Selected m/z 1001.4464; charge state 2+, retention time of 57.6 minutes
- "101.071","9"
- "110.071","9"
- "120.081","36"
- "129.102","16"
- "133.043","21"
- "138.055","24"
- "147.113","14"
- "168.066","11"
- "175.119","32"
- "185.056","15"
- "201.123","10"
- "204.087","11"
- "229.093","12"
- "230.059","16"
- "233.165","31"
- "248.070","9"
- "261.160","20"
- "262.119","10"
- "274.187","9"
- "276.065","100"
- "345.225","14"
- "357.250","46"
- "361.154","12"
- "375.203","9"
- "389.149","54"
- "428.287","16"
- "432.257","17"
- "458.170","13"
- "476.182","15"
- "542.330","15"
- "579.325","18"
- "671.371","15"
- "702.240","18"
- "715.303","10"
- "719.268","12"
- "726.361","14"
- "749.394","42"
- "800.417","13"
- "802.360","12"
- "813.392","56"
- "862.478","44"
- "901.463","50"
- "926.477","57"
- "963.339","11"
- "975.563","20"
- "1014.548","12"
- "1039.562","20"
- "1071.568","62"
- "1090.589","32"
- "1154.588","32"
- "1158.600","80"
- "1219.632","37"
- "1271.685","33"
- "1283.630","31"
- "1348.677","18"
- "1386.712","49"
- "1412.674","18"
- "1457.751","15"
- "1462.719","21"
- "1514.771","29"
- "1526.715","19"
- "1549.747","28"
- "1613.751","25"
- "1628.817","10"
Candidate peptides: {"C[Carbamidomethyl]DLSNEEDILSM[Oxidation]FSAVR": "99%"}
Mods: carbamidomethylation on C1 and oxidation on M12
Elemental formula: C82H132N22O32S2
Theoretical neutral mass: 2000.8819 Da
Explained intensity: 58%
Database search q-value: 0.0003
Protein match: Dehydrogenase/reductase SDR family member 11 (Dhrs11, Q3U0B3)
Position in protein: 69-85
Taxon: Mus musculus
Precursor neutral mass: 2000.878 Da
Fragment annotation: 120.081 = imm F, 133.043 = a(1), 175.119 = y(1), 201.123 = LS internal, 248.070 = a(2), 274.187 = y(2), 276.065 = b(2), 345.225 = y(3), 361.154 = a(3), 389.149 = b(3), 432.257 = y(4), 458.170 = b(4)-H2O, 476.182 = b(4), 579.325 = y(5), 702.240 = b(6)-NH3, 719.268 = b(6), 726.361 = y(6), 749.394 = y(7)-CH4SO, 813.392 = y(7), 862.478 = y(8)-CH4SO, 926.477 = y(8), 963.339 = b(8), 975.563 = y(9)-CH4SO, 1039.562 = y(9), 1090.589 = y(10)-CH4SO, 1154.588 = y(10), 1219.632 = y(11)-CH4SO, 1283.630 = y(11), 1348.677 = y(12)-CH4SO, 1412.674 = y(12), 1462.719 = y(13)-CH4SO, 1526.715 = y(13), 1549.747 = y(14)-CH4SO, 1613.751 = y(14)
Further peaks fit a co-eluting peptide: IFNNGADLSGITEENAPLK, 2+, precursor 1002.01. Ions: 147.113 = y(1), 261.160 = b(2), 357.250 = y(3), 375.203 = b(3), 428.287 = y(4), 542.330 = y(5), 671.371 = y(6), 800.417 = y(7), 901.463 = y(8), 1014.548 = y(9), 1071.568 = y(10), 1158.600 = y(11), 1271.685 = y(12), 1386.712 = y(13), 1457.751 = y(14), 1514.771 = y(15), 1628.817 = y(16)

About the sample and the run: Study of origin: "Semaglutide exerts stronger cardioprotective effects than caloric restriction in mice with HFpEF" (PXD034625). The analysed material came from Mus musculus. The sample: material: blood plasma. Proteins were digested with trypsin. Dissociation method: HCD.